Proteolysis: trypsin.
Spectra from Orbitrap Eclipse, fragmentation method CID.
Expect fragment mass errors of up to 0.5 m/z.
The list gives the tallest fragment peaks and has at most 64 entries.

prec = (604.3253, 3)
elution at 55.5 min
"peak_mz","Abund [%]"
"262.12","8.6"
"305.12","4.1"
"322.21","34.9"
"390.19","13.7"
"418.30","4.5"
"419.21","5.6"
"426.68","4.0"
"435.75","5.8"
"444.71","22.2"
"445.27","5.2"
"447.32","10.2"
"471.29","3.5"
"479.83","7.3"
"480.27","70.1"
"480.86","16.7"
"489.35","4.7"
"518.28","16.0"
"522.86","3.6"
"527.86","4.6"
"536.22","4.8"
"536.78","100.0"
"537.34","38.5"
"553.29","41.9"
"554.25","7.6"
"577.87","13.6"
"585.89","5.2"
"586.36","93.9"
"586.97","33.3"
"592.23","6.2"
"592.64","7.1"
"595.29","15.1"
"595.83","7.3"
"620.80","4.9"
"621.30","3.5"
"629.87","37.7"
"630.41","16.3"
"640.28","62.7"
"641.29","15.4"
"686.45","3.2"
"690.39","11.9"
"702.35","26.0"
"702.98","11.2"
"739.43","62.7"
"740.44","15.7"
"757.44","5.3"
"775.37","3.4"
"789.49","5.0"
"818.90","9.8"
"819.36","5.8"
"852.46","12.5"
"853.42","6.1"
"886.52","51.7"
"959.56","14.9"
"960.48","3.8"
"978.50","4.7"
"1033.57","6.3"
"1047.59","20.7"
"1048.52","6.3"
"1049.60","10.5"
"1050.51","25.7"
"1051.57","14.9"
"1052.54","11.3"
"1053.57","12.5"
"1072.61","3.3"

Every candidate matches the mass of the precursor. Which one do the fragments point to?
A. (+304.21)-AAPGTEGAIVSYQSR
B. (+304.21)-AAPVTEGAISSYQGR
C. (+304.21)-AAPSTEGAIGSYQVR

A
Tally of matched b and y ions: 11 for A, 3 for B and 1 for C.

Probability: 0.99
Annotation: 262.12 [y2] | 390.19 [y3] | 419.21 [a2] | 426.68 [y7++] | 435.75 [b7-H2O++] | 444.71 [b7++] | 447.32 [b2] | 471.29 [b8-H2O++] | 480.27 [b8++] | 527.86 [b9-H2O++] | 536.22 [y4-NH3] | 536.78 [b9++] | 553.29 [y4] | 554.25 [y4 isotope] | 586.36 [b10++] | 620.80 [b11-H2O++] | 629.87 [b11++] | 640.28 [y5] | 641.29 [y5 isotope] | 702.35 [b5 or b12-H2O++] | 739.43 [y6] | 740.44 [y6 isotope] | 775.37 [b13++] | 818.90 [b14++] | 852.46 [y7] | 853.42 [y7 isotope] | 959.56 [b8] | 960.48 [b8 isotope] | 1072.61 [b9]